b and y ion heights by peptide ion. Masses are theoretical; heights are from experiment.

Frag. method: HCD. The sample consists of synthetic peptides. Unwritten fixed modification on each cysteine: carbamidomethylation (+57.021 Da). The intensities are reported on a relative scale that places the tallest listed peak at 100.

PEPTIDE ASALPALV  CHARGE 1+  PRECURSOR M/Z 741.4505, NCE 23
159.08	1 b2
230.11	4 b3
231.17	2 y2
302.21	1 y3
343.20	9 b4
399.26	100 y4
440.25	3 b5
511.29	16 b6
512.34	5 y5
583.38	1 y6
624.37	34 b7
670.41	1 y7

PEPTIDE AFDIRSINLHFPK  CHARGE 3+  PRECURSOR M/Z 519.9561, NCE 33
147.11	15 y1
219.11	18 b2
244.17	77 y2
264.65	4 y4^2+
321.19	3 y5^2+
334.14	6 b3
345.68	1 b6^2+
378.21	2 y6^2+
391.23	25 y3
459.25	1 b8^2+
478.27	1 y8^2+
515.79	1 b9^2+
528.29	9 y4
556.32	7 y9^2+
584.32	8 b10^2+
603.32	2 b5
612.86	54 y10^2+
641.38	5 y5
657.85	3 b11^2+
670.38	100 y11^2+
690.36	5 b6
706.38	1 b12^2+
743.91	33 y12^2+
755.42	7 y6
803.44	3 b7
917.48	8 b8
955.54	2 y8
1030.57	8 b9

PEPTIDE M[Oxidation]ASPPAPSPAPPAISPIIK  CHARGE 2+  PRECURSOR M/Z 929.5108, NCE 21
147.11	2 y1
219.08	5 b2
260.20	1 y2
306.11	4 b3
403.16	1 b4
470.33	5 y4
557.37	8 y5
571.25	14 b6
755.34	4 b8
776.96	100 y16^2+
820.47	12 y17^2+
838.54	1 y8
923.43	7 b10
935.59	9 y9
1103.68	3 y11
1287.77	19 y13
1301.66	3 b14
1388.69	2 b15
1455.86	2 y15
1552.91	4 y16

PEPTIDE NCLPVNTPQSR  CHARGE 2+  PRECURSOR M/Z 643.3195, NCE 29
175.12	2 y1
275.08	40 b2
388.16	25 b3
449.74	9 y8^2+
487.26	7 y4
506.28	6 y9^2+
588.31	4 y5
702.35	8 y6
801.42	4 y7
898.47	100 y8
1011.56	12 y9

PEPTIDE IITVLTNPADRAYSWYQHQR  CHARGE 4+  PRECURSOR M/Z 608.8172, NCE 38
175.12	26 y1
220.62	2 y3^2+
227.18	35 b2
303.18	11 y2
328.22	9 b3
366.18	5 y5^2+
440.24	21 y3
459.22	1 y6^2+
559.93	6 y13^3+
568.30	21 y4
697.84	49 y10^2+
731.36	23 y5
755.35	7 y11^2+
790.87	9 y12^2+
839.40	100 y13^2+
896.42	37 y14^2+
917.44	10 y6
946.94	67 y15^2+
1003.48	63 y16^2+
1004.47	52 y7
1053.02	3 y17^2+
1167.53	7 y8
1238.57	10 y9

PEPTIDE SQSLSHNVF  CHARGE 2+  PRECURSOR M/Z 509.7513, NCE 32
166.09	71 y1
216.10	100 b2
265.15	5 y2
303.13	18 b3
377.68	11 b7^2+
516.26	26 y4
603.29	23 y5
640.30	8 b6
716.37	12 y6
754.35	34 b7
803.40	66 y7
853.42	17 b8